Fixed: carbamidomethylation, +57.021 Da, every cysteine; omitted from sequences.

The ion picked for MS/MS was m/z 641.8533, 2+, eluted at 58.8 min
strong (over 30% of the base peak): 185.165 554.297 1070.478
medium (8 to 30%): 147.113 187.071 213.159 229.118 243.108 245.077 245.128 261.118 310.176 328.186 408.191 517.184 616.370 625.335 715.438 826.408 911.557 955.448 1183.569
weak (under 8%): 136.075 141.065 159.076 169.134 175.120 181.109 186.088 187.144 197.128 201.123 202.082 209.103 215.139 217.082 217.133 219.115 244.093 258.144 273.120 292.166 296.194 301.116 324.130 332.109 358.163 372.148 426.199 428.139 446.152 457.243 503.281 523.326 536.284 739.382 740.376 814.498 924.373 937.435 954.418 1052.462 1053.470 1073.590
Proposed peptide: ADGQPVVIGGIEK (strong)
Elemental formula: C56H95N15O19 | Monoisotopic mass: 1281.6929 Da | Precursor error: -0.6 ppm | Bonds covered: 8 of 12 | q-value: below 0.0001 | Protein match: Leucine--tRNA ligase (leuS, Q1LJ30) | Order taken from the database: A1-D2, G9-E12
Fragment matches: 147.113 is y1+, 159.076 is a2+, 187.071 is b2+, 244.093 is b3+, 258.144 is y2-H2O+, 372.148 is b4+, 503.281 is y5+, 616.370 is y6+, 715.438 is y7+, 814.498 is y8+, 911.557 is y9+
Likely interfering peptide: VLDESNAPFYK (2+, m/z 641.82): 213.159 is b2+, 310.176 is y2+, 328.186 is b3+, 457.243 is y3+, 554.297 is y4+, 625.335 is y5+, 739.382 is y6+, 826.408 is y7+, 955.448 is y8+, 1070.478 is y9+, 1183.569 is y10+

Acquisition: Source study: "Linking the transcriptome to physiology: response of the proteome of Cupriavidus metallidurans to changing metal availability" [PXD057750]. Sample: Cupriavidus metallidurans CH34. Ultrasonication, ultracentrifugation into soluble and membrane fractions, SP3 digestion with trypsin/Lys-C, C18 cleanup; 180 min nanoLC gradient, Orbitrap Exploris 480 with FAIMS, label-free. The sample: medium: Tris-buffered mineral salt medium with sodium gluconate. The sample was digested using trypsin. The fragmentation method was HCD, and the measurements were made on Orbitrap Exploris 480.